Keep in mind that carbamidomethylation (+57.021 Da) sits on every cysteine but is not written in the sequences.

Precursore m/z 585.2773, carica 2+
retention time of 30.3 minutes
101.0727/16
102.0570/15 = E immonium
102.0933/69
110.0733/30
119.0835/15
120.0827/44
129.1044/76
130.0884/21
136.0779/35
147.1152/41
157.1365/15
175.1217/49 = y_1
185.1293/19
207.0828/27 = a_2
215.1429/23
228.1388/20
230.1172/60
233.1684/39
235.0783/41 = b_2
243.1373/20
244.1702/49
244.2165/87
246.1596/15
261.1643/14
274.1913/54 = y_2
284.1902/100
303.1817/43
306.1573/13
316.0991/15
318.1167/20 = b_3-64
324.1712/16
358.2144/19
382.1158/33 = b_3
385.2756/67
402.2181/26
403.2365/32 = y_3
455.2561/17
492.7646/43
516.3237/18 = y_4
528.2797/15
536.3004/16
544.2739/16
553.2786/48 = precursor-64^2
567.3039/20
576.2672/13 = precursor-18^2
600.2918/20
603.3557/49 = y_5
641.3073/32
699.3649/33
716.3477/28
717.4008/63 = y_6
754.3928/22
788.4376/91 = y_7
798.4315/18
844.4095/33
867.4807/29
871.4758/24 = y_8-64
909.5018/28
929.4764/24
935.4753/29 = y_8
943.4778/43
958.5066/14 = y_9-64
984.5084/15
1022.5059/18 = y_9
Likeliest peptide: M[Oxidation]SM[Oxidation]ANSLEVR
Conf.: almost certain, 99%
Modifications: oxidation on M1 and oxidation on M3
Chemical formula: C45H80N14O18S2
Calculated monoisotopic mass: 1168.5216 Da
Error: +15.7 ppm

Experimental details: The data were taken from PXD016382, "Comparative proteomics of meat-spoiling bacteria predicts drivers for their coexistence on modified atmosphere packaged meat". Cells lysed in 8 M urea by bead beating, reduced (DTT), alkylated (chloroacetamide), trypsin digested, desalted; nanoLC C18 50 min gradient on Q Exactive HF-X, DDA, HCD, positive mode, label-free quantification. Sample details: material: bacterial cells; medium: meat simulation medium; time: exponential growth phase. Enzyme: trypsin. Run on Q Exactive HF-X, fragmented with HCD.